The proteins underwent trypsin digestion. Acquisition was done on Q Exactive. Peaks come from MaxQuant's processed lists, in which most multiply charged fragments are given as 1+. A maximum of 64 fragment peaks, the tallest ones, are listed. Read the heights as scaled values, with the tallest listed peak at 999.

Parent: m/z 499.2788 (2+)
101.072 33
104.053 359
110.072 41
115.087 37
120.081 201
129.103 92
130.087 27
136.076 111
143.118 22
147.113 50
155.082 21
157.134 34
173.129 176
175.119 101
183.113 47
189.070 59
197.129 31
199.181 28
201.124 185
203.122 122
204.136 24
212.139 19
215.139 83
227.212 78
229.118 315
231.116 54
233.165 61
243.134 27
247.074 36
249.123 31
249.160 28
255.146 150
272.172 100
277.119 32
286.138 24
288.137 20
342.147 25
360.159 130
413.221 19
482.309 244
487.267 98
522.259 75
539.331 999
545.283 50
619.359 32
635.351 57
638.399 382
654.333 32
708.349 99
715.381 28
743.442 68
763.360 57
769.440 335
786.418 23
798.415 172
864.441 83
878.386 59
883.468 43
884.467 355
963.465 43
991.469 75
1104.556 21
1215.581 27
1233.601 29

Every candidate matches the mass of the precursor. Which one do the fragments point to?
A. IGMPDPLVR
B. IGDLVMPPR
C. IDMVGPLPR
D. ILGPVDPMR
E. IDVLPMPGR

Select C (IDMVGPLPR).

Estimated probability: 99%
Peak identities:
  104.05 imm M
  155.08 internal GP
  175.12 y(1)+
  201.12 a(2)+
  203.12 internal MV-CO
  229.12 b(2)+
  231.12 internal MV
  247.07 internal DM
  255.15 y(2)-NH3+
  272.17 y(2)+
  288.14 internal MVG
  342.15 b(3)-H2O+
  360.16 b(3)+
  482.31 y(4)+
  539.33 y(5)+
  638.40 y(6)+
  769.44 y(7)+
  884.47 y(8)+